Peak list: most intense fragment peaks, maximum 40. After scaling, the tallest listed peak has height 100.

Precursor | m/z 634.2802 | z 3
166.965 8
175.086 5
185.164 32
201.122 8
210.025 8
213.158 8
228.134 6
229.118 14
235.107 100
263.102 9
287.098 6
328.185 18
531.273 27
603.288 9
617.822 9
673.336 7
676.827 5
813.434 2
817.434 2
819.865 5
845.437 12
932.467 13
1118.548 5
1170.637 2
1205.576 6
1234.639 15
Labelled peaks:
531.27	y5
817.43	y8
932.47	y9
1118.55	y10
1205.58	y11
603.29	y11++
676.83	y12++
819.87	y15++
263.10	b2
235.11	a2
287.10	internal DGN
Call: DFDGNFSWDSAKPEASK
ID confidence: fairly high
Formula: C84H117N21O30 | Calculated mass: 1899.8275 Da | Error: -4.6 ppm | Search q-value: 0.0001 | Protein match: UPF0312 protein PP_4981 (PP_4981, Q88D47) | Protein positions: 55-71 | Measured neutral mass: 1899.819 Da

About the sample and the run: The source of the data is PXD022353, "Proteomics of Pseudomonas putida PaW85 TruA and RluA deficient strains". The biological source of the sample is Pseudomonas putida KT2440. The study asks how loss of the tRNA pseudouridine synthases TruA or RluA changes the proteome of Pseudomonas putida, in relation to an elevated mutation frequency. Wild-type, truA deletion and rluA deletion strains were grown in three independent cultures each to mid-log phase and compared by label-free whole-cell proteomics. Recorded for this sample: strain: PaW85 (KT2440 isogenic); material: whole cells; genotype: rluA deletion; medium: M9 glucose + casamino acids; time: mid-log phase. The digesting enzyme was trypsin. The instrument was LTQ Orbitrap XL.